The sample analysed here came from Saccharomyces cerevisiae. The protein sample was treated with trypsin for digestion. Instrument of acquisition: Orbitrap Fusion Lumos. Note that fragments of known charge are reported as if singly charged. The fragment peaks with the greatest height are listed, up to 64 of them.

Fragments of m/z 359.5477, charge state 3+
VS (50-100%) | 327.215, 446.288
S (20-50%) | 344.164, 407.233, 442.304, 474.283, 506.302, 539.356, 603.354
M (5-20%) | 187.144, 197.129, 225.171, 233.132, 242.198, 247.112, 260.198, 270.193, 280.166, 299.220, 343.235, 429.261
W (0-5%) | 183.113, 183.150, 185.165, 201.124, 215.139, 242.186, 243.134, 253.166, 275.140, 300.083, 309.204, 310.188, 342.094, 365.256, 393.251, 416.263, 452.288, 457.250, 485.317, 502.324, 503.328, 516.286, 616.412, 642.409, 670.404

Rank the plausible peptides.
RIGFPVM(ox)IK
Confidence: very high, 99%
Alternative assignments: nothing close

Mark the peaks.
{"int. PV": 197.129, "y2-H2O": 242.186, "a2": 242.198, "int. VM(ox)": 247.112, "b2-NH3": 253.166, "y2": 260.198, "b2": 270.193, "a3": 299.220, "b3-H2O": 309.204, "b3-NH3": 310.188, "b3": 327.215, "y3-CH4SO": 343.235, "int. PVM(ox)": 344.164, "y3": 407.233, "y4-CH4SO": 442.304, "a4": 446.288, "int. PVM(ox)I": 457.250, "b4": 474.283, "y4": 506.302, "y5-CH4SO": 539.356, "y5": 603.354, "a6": 642.409, "b6": 670.404}

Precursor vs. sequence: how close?
theoretical_mz=359.5477; error=0.0 ppm.

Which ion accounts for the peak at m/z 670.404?
m/z: 670.404 | Ion: b6 | Description: the first 6 residues (RIGFPV), charge 1+

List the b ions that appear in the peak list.
b2, b3, b4 and b6.

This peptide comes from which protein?
Acetyl-CoA carboxylase (ACC1, Q00955), residues 244 to 252.